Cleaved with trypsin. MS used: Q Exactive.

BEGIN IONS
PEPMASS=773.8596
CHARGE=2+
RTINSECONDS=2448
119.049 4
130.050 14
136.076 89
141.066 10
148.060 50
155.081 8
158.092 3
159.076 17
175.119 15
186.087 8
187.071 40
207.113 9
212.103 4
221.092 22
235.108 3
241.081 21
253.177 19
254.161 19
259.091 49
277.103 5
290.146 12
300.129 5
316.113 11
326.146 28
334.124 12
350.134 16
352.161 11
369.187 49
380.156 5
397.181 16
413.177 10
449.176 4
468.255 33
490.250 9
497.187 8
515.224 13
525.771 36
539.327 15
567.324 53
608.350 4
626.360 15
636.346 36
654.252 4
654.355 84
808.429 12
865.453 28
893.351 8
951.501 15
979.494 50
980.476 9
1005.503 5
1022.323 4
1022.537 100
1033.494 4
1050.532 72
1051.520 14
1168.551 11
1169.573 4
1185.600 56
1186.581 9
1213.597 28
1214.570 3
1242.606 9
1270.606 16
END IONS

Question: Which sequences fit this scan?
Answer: RPDVVSPGGNAYGEE 99%

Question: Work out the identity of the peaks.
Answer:
1022.537	a11
136.076	imm Y
654.355	b6
1050.532	b11
1185.600	a12
567.324	b5
148.060	y1
979.494	b10
259.091	y2-H2O
369.187	b3
187.071	internal GE
636.346	b6-H2O
525.771	b11 2+
468.255	b4
1213.597	b12
326.146	internal PGGN
865.453	b9
221.092	internal YG
254.161	b2
159.076	internal GE-CO
350.134	internal YGE
1270.606	b13
397.181	internal PGGNA
626.360	a6
539.327	a5
951.501	a10
130.050	y1-H2O
334.124	y3
808.429	b8
352.161	b3-NH3
316.113	y3-H2O
490.250	b10 2+
207.113	internal AY-CO
186.087	internal NA
155.081	internal PG
497.187	y4
277.103	y2
300.129	internal GGNA
212.103	internal PGG
158.092	internal NA-CO
235.108	internal AY